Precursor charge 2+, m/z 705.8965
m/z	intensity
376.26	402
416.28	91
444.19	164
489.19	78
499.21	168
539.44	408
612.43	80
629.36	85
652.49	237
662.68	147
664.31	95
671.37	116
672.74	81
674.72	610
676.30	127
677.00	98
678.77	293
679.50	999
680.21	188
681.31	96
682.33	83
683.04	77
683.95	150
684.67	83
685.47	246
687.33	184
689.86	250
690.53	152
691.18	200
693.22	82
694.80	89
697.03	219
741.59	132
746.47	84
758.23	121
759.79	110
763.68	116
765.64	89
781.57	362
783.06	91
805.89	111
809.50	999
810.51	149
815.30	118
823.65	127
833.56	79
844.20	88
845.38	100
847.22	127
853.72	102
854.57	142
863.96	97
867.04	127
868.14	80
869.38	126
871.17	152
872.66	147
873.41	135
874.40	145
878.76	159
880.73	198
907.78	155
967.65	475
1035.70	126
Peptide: MAAGISVELYK(+229.16)
Probability correct: 99%
Alternative assignments: none in contention
Modifications: a TMT 6/10/11-plex tag on K11
Molecular formula: C61[13C]4H108N13[15N]O18S
Calculated mass: 1409.7791 Da
Matched intensity: 25%
Backbone bonds with an ion: 6 of 10
Species: Mus musculus
Precursor neutral mass: 1409.778 Da
Peak labels:
y6 967.65
y2 539.44
y1 376.26
y4 781.57
y3 652.49
prec-H2O²⁺ 697.03
y5 880.73
b5 444.19
b9 872.66
b9-H2O 854.57
b10 1035.70
b7-H2O 612.43

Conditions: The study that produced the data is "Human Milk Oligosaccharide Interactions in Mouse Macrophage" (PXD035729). Sample: Mus musculus. Photoactivatable diazirine-alkyne probes derived from human milk oligosaccharides were used to capture, enrich and identify their protein binding partners in live RAW264.7 mouse macrophages. Probe-crosslinked proteins were enriched and quantified by TMT multiplexing, comparing four HMO probes against a control probe and, for the 3'-sialyllactose probe, competition with excess free 3'-sialyllactose. The sample: strain: RAW 264.7; material: macrophage cells; extract: streptavidin enrichment of probe-crosslinked proteins. Proteins were cut into peptides with trypsin. Fragment ions were generated by CID. Fragments were measured at unit resolution, so match them within 0.5 m/z.